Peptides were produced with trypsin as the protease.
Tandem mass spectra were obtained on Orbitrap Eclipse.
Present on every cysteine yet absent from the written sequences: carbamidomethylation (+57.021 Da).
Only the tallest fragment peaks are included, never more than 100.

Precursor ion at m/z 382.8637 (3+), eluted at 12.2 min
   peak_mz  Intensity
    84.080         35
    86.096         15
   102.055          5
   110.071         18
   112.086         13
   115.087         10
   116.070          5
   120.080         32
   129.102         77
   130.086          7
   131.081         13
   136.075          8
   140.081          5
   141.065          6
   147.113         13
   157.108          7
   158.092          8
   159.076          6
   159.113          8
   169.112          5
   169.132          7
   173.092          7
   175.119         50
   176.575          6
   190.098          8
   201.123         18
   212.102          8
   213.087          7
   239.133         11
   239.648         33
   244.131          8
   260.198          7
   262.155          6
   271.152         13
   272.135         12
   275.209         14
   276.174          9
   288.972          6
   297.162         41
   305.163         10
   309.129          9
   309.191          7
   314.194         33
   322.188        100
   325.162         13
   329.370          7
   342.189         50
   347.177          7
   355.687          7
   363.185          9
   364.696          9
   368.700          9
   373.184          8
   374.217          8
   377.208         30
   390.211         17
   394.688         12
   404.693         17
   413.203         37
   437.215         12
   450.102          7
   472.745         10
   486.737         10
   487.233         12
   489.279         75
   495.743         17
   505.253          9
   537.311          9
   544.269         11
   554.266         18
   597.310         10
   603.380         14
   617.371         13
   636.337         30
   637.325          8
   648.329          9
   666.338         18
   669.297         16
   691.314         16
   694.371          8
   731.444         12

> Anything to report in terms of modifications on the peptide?
None.

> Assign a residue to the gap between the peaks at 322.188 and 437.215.
Observed difference: 115.027. Matching residue: aspartate (D). Residue mass: 115.027.

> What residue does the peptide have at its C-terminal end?
R = arginine.

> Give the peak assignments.
322.188,y2
342.189,b4
175.119,y1
297.162,y4²⁺
413.203,b8²⁺
314.194,a4
120.080,imm F
554.266,b6
404.693,b8-NH3²⁺
495.743,y9²⁺
691.314,y5-NH3
271.152,b3
112.086,imm R-NH3
325.162,b4-NH3
487.233,y9-NH3²⁺
394.688,y6-NH3²⁺
437.215,y3
305.163,y2-NH3
486.737,b9²⁺
158.092,y1-NH3
347.177,b7-NH3²⁺
355.687,b7²⁺
157.108,y1-H2O

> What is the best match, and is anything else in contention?
RGGAPDRDFR (99%)

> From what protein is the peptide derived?
RNA recognition motif-containing protein (TGME49_270640, S8F4M6), residues 100 to 109.

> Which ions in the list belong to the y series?
y1, y2, y3, y4 and y9.

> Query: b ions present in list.
b3, b4, b6, b7, b8 and b9.

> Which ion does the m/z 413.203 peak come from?
m/z 413.203 corresponds to b8²⁺, i.e. the first 8 residues (RGGAPDRD), charge 2+.